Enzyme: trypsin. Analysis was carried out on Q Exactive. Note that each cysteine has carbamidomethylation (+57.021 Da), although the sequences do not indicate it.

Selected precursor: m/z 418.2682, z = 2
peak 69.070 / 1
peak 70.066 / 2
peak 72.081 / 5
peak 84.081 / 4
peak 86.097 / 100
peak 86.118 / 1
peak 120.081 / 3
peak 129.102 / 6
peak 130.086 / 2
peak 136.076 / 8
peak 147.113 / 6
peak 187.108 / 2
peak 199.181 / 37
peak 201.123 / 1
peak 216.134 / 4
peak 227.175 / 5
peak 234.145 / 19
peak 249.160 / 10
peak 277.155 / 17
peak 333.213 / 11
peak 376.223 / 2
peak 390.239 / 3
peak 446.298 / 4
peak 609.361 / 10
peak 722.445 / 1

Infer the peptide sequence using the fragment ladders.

The 2+ precursor at m/z 418.2682 corresponds to a neutral mass of 834.522 Da.

y-ion ladder, read starting at the C-terminus, from H2O plus a proton (19.018):
y1 147.113: +128.095 = K
y2 234.145: +87.032 = S
y3 333.213: +99.068 = V
y4 446.298: +113.085 = L/I
y5 609.361: +163.063 = Y
y6 722.445: +113.084 = L/I
Mass difference, last y ion to MH+: 113.08 = L/I

Here is the b series, read from the N-terminus and starting from a proton (1.007):
b2 227.175: +226.168 = a gap consistent with L/I + L/I
b3 390.239: +163.064 = Y

LIYLVSK, calculated mass 834.521 Da, is the peptide that was matched. Note that the steps do not separate L from I.

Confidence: 99%
Explained peaks:
| m/z | ion |
|---|---|
| 147.113 | y1 |
| 234.145 | y2 |
| 333.213 | y3 |
| 446.298 | y4 |
| 609.361 | y5 |
| 722.445 | y6 |
| 227.175 | b2 |
| 390.239 | b3 |
| 129.102 | y1-H2O |
| 130.086 | y1-NH3 |
| 216.134 | y2-H2O |
| 199.181 | a2 |
| 187.108 | internal VS |
| 249.160 | internal IY-CO |
| 277.155 | internal IY |
| 376.223 | internal YLV |
| 72.081 | immonium V |
| 84.081 | immonium K-NH3 |
| 86.097 | immonium L/I |
| 136.076 | immonium Y |